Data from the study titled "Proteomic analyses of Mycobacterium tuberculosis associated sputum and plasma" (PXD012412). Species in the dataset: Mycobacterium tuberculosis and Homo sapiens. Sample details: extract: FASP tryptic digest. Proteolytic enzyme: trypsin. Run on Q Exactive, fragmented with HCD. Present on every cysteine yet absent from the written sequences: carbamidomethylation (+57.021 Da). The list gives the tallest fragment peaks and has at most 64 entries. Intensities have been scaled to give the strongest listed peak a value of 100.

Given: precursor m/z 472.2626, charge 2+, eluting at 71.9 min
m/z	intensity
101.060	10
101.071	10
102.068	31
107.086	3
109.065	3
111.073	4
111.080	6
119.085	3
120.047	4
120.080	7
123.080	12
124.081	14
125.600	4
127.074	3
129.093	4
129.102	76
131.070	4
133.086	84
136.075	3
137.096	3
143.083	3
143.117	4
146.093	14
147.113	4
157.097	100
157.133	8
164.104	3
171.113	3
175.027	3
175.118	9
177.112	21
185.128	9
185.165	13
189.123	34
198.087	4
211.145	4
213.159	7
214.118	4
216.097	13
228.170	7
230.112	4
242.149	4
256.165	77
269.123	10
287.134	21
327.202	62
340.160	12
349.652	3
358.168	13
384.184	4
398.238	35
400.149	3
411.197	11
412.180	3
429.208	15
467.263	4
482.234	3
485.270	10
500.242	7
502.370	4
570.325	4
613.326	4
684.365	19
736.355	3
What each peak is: {"b1": 157.097, "a1": 129.102, "b3": 327.202, "b4": 398.238, "y1": 175.118, "b2": 214.118, "internal GLA": 242.149}
Peptide candidates:
1. [+43.0058]-IGLAEEIR - low, 45%
Measured neutral mass: 942.511 Da